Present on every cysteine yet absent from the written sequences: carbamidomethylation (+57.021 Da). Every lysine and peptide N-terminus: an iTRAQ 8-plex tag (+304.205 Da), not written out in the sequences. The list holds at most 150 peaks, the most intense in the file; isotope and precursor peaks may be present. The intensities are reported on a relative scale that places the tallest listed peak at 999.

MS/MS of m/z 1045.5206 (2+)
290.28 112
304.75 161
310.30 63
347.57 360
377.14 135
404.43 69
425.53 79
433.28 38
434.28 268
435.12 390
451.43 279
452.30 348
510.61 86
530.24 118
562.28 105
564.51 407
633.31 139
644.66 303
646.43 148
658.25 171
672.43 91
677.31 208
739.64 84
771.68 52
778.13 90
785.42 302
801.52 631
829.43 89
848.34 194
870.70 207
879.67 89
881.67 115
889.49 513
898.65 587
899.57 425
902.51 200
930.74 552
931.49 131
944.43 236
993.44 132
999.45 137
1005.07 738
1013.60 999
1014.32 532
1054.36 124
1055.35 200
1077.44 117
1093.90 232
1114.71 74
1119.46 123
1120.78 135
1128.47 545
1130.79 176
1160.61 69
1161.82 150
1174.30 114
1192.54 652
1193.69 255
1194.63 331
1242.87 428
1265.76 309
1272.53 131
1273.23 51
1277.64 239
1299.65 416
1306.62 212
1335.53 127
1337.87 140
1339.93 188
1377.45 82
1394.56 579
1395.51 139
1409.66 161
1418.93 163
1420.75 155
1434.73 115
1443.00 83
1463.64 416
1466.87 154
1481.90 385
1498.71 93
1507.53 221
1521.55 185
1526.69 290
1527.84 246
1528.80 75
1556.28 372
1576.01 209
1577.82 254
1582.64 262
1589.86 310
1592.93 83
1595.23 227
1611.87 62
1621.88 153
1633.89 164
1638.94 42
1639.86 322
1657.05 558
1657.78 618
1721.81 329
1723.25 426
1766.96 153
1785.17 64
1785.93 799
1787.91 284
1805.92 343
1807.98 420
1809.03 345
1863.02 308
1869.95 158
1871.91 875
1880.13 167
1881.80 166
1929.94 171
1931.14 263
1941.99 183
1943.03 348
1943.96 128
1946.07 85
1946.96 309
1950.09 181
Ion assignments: y6 = 1013.60, b7 = 1192.54, b4 = 801.52, y5 = 898.65, y5 M+1 = 899.57, y2 = 564.51, b1 = 452.30, b11 = 1639.86, b10 = 1526.69, y1 = 451.43, b7 M+1 = 1193.69, b10 M+1 = 1527.84, b8 = 1306.62, a5 = 902.51, b11-H2O or y11-NH3 = 1621.88, b6 = 1077.44, y5-NH3 = 881.67, a10 = 1498.71, b3 = 672.43, y7 = 1160.61, a11 = 1611.87, y11 = 1638.94, y1-H2O = 433.28
Plausible peptides:
#1 FGYEEM(+15.99)DNGYLK	99%
Modified residues: oxidation on M6
Molecular formula: C80[13C]14H140N20[15N]2O29S
Calculated mass: 2089.0288 Da
Mass error: -1.0 ppm
Matched intensity: 22%
Backbone bonds with an ion: 9 of 11
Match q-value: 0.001
Order not shown by the fragments: G2-Y3, G9-Y10

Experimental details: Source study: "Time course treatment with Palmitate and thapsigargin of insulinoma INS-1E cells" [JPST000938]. Biological source: Rattus rattus. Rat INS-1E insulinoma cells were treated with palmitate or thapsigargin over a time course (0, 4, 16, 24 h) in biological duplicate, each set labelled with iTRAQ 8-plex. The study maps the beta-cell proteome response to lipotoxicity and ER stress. Enzyme used for proteolysis: trypsin. Spectra from LTQ Orbitrap Velos, fragmentation method CID. MS2 resolution: low (0.5 m/z tolerance).